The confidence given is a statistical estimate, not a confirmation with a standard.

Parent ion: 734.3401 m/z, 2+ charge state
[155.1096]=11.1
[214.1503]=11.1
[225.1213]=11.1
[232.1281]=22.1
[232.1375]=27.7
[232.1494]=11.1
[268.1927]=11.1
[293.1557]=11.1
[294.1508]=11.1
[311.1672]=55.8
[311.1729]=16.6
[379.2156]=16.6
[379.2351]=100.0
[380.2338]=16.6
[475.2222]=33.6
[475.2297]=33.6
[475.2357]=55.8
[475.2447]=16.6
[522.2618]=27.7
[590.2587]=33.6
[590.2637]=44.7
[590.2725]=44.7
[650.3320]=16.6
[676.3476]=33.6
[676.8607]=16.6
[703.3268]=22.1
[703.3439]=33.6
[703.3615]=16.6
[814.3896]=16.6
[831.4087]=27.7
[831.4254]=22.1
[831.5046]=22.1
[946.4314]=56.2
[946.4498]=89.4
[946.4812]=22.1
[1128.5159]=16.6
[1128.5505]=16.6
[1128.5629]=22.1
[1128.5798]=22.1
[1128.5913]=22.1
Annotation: 232.1375 is y(2); 475.2222 is y(4); 590.2587 is y(5); 703.3439 is y(6); 831.4087 is y(7); 946.4314 is y(8); 814.3896 is y(7)-NH3; 1128.5159 is y(10)-H3PO4; 225.1213 is b(2)-NH3; 311.1729 is b(3)-H3PO4
Candidates, best first:
* QLS(ph)IDQLDNEGR | 99%
Modifications: phosphorylation on S3 | Elemental formula: C56H95N18O26P | Monoisotopic mass: 1466.6403 Da | Precursor error: +17.3 ppm | Intensity explained: 24% | From protein: Serine/threonine-protein phosphatase (CHLRE_01g050850v5, A0A2K3E839) | Residues: 483-494 | Protein's organism: Chlamydomonas reinhardtii | Precursor neutral mass: 1466.666 Da

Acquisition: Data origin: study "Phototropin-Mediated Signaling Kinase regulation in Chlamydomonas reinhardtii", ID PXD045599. The biological source of the sample is Chlamydomonas reinhardtii. Peptides were generated by digestion with trypsin. Recorded on TripleTOF 5600.